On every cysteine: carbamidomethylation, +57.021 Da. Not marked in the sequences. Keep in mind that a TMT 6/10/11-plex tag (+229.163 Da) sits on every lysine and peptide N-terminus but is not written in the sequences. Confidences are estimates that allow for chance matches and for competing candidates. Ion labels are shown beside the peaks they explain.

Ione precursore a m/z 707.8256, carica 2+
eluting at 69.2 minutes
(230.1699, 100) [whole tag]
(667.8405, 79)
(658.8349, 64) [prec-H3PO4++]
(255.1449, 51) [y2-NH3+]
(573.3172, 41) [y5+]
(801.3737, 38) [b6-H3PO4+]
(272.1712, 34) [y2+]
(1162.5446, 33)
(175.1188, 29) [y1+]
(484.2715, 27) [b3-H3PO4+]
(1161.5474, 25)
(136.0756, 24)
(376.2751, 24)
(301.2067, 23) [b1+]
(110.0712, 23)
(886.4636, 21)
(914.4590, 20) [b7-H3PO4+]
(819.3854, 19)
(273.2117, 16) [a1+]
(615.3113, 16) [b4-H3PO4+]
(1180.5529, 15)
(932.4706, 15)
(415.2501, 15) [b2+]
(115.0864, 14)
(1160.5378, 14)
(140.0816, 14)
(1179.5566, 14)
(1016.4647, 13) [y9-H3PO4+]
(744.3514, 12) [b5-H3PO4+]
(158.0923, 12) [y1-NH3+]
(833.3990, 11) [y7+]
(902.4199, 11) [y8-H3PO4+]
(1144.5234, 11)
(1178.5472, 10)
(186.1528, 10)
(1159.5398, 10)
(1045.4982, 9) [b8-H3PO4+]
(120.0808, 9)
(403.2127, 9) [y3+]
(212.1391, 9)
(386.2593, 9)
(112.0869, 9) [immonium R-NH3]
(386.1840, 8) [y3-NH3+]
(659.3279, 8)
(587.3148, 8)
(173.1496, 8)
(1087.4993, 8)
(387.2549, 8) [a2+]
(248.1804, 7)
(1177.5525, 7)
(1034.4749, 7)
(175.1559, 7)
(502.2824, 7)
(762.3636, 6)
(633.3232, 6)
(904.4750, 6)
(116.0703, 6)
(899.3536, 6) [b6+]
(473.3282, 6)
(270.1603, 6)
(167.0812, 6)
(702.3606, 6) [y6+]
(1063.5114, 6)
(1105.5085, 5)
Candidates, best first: {"ANS(+79.97)MEGLMPR": "secure, 99%"}
Explained intensity: 53%
Bond coverage: 9 of 9
Protein's organism: Homo sapiens
Stretches of unproven order: none

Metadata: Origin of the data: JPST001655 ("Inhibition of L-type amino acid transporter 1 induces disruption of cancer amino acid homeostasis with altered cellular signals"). Organism of origin: Homo sapiens. Sample conditions: material: biliary tract cancer cells; strain: KKU-100; time: 15 min; extract: Fe(III)-IMAC phosphopeptide enrichment. For digestion, trypsin was used. Run on Q Exactive.